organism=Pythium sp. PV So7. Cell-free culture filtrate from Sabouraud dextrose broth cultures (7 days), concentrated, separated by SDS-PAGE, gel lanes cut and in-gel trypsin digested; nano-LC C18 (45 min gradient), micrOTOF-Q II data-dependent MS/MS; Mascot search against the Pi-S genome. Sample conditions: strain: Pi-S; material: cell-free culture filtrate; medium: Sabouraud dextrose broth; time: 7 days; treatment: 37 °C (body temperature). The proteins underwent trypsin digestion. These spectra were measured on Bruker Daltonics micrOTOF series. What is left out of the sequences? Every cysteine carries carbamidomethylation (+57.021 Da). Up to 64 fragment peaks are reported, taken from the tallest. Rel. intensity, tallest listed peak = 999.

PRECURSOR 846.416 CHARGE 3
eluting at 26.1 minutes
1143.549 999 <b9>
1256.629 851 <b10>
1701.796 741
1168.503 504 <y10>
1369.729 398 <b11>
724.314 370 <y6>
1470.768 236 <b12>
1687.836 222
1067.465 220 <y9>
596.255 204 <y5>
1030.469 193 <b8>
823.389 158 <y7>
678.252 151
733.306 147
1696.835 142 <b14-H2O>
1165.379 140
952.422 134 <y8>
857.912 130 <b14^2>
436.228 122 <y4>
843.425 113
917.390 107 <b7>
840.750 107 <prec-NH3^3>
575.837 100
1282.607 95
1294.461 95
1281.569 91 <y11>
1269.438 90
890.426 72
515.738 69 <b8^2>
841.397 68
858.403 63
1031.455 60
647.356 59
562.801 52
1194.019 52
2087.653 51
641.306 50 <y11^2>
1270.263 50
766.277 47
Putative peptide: RICDENELLLITDEVQCGFGR (prob. 99%)
Calculated monoisotopic mass: 2536.2050 Da | Bonds covered: 11 of 20 | Measured neutral mass: 2536.226 Da | Order taken from the database: R1-E7, G18-R21